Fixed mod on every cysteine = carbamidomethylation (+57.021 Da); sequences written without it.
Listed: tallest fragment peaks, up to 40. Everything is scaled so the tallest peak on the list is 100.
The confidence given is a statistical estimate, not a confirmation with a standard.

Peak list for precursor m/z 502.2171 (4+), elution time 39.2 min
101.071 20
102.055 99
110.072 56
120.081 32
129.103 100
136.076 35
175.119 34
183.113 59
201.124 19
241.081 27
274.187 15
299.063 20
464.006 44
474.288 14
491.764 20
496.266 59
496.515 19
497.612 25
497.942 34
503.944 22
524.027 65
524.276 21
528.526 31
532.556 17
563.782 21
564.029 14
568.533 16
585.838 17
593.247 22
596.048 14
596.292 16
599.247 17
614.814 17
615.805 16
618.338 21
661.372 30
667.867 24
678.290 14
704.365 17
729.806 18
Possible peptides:
1. [Gln->pyro-Glu]-QVEAHHFCAHQNEEMR	90%
Theoretical neutral mass: 2004.8319 Da; Error: +3.7 ppm; Precursor neutral mass: 2004.839 Da; Residues whose order the peaks leave open: Q1-V2, E3-A4, H6-Q11, N12-M15
Ion assignments:
101.071 20 Q immonium
102.055 99 E immonium
110.072 56 H immonium
120.081 32 F immonium
129.103 100 ?
136.076 35 ?
175.119 34 y1
183.113 59 a2
201.124 19 ?
241.081 27 ?
274.187 15 ?
299.063 20 ?
464.006 44 ?
474.288 14 ?
491.764 20 ?
496.266 59 ?
496.515 19 ?
497.612 25 ?
497.942 34 ?
503.944 22 ?
524.027 65 ?
524.276 21 ?
528.526 31 ?
532.556 17 y12+++
563.782 21 ?
564.029 14 ?
568.533 16 ?
585.838 17 ?
593.247 22 ?
596.048 14 ?
596.292 16 ?
599.247 17 y14+++
614.814 17 ?
615.805 16 ?
618.338 21 ?
661.372 30 ?
667.867 24 ?
678.290 14 y5
704.365 17 ?
729.806 18 y11++

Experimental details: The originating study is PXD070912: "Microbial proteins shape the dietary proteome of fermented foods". The sample: material: tempeh; extract: SDS lysate, S-Trap tryptic peptides. The protease here was trypsin. Tandem mass spectra were obtained on Orbitrap Exploris 480 by means of HCD fragmentation.